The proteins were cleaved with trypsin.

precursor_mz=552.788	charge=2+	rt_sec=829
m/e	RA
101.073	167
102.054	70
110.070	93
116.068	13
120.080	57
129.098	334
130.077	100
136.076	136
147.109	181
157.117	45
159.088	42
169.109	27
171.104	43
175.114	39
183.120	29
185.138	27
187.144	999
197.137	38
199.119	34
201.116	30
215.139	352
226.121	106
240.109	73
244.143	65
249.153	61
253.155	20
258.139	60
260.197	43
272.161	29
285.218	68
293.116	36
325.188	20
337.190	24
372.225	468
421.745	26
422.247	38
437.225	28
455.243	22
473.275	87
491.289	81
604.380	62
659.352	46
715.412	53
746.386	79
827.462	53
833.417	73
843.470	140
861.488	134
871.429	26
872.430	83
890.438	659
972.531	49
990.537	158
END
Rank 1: TLGSSWTPQK (very strong)
Modified residues: none
Formula: C49H77N13O16
Monoisotopic mass: 1103.5611 Da
Matched intensity: 52%
Bonds covered: 6 of 9
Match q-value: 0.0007
Observed mass: 1103.561 Da
Termini: one end was not made by the enzyme
Explained peaks: 101.073 (imm(Q)); 187.144 (a2+); 215.139 (b2+); 272.161 (b3+); 372.225 (y3+); 473.275 (y4+); 659.352 (y5+); 746.386 (y6+); 833.417 (y7+); 872.430 (y8-H2O+); 890.438 (y8+)